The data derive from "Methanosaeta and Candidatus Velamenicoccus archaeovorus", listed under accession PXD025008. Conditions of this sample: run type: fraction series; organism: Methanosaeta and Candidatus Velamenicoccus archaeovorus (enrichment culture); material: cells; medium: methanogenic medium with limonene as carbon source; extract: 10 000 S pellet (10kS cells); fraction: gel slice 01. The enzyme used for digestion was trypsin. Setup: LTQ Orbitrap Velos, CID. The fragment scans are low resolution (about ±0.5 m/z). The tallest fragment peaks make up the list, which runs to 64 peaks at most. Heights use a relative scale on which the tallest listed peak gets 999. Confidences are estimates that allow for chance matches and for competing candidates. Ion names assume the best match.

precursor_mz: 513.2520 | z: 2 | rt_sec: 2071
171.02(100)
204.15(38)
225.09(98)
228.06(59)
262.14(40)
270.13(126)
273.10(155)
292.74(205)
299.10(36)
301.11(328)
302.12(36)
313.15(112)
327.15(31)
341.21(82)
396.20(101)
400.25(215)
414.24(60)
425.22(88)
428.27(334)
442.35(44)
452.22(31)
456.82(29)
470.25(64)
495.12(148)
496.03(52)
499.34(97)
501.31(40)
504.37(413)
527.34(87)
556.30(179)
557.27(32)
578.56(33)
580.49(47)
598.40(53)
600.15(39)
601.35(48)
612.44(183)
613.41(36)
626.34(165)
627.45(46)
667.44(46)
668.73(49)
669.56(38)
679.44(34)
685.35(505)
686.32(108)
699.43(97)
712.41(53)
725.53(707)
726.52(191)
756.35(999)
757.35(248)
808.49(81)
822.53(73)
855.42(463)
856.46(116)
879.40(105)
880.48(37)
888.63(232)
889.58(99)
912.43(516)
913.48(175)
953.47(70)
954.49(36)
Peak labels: b2 (171.02); y2 (262.14); b3 (270.13); b4 (341.21); y3 (425.22); y7^2 (428.27); a5 (442.35); b5-18 (452.22); y8^2 (456.82); b5 (470.25); precursor-18^2 (504.37); y4 (556.30); y4 isotope (557.27); b6 (601.35); y5 (685.35); y5 isotope (686.32); y6 (756.35); y6 isotope (757.35); y7 (855.42); y7 isotope (856.46); b8 (879.40); b8 isotope (880.48); y8 (912.43); y8 isotope (913.48)
Best match: IGVAEMYDK
ID confidence: 0.99
Modified residues: none
Mass error: -0.5 ppm
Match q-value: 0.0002